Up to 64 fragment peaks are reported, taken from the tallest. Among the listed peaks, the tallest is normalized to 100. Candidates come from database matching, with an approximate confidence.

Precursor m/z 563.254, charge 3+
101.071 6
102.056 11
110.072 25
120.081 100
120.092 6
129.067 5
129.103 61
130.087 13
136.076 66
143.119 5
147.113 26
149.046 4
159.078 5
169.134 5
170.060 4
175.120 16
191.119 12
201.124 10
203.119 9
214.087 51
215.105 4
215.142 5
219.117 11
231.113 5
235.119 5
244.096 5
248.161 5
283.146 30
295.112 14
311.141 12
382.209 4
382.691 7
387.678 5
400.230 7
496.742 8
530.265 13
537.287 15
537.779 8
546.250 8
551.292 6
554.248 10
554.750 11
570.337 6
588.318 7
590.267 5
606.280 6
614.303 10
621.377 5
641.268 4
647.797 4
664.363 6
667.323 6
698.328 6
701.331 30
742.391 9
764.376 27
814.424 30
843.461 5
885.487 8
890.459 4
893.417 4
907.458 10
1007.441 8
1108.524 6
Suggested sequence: FM[+15.9949]VDATNEPHYGYK 99%
Theoretical neutral mass: 1686.7348 Da | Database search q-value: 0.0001 | Protein match: Glutathione S-transferase omega-like 2 (ECM4, P36156) | Location: 126-139 | Residues whose order the peaks leave open: F1-M2, D4-A5, T6-N7, Y11-Y13
Fragment matches: immonium F = 120.081, immonium Y = 136.076, y1-H2O = 129.103, y6 = 764.376, y1 = 147.113, immonium H = 110.072, b2 = 295.112, y1-NH3 = 130.087, y4 = 530.265, immonium E = 102.056, y9^2+ = 554.750, y9-NH3^2+ = 546.250, y6^2+ = 382.691, y9 = 1108.524, y5 = 667.323, internal NE = 244.096, internal PH = 235.119, b2-CH4SO = 231.113, y7 = 893.417, y11^2+ = 647.797, internal VD = 215.105

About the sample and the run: Species: Saccharomyces cerevisiae. The sample: material: mitochondria; genotype: fmp40 deletion; method: Orbitrap Exploris 480, DDA positive mode. Digested with trypsin. The experiment used HCD for fragmentation.